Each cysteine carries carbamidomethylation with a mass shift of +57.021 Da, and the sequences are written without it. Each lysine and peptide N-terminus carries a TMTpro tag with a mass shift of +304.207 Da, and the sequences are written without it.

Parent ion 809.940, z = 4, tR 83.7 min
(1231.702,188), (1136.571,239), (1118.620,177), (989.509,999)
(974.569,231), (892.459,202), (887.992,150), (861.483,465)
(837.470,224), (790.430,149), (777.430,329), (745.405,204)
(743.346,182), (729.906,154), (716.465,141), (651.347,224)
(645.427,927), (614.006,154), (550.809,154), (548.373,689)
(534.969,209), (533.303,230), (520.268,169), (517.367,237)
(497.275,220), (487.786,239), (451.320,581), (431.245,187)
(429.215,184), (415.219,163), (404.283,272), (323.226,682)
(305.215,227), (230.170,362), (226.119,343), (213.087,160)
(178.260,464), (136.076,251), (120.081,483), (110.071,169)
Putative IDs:
1. VCSPIISGLYQGAGAPGAGGFGAQAPPK (90%)
Calculated mass: 3235.7309 Da
Share of listed intensity explained: 45%
Bond coverage: 11 of 27
Measured neutral mass: 3235.731 Da
Order not fixed by the main ion series: C2-S3, P4-I5, S7-G8, Y10-A15, P16-Q24
Explained peaks: 451.320 y_1 +K, 548.373 y_2 +P, 645.427 y_3 +P, 716.465 y_4 +A, 729.906 y_13++, 404.283 b_1 +V, 651.347 b_3 +CS, 861.483 b_5 +PI, 974.569 b_6 +I, 1118.620 b_8 +SG, 1231.702 b_9 +L, 226.119 internal GAP, 120.081 Imm-F, 136.076 Imm-Y, 305.215 whole tag

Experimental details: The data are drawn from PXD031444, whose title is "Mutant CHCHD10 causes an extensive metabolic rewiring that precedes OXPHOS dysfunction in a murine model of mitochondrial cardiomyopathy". Organism: Mus musculus. Conditions of this sample: material: heart. The sample was digested using trypsin. Mass spectrometer: Orbitrap Fusion Lumos. Fragmentation method: HCD.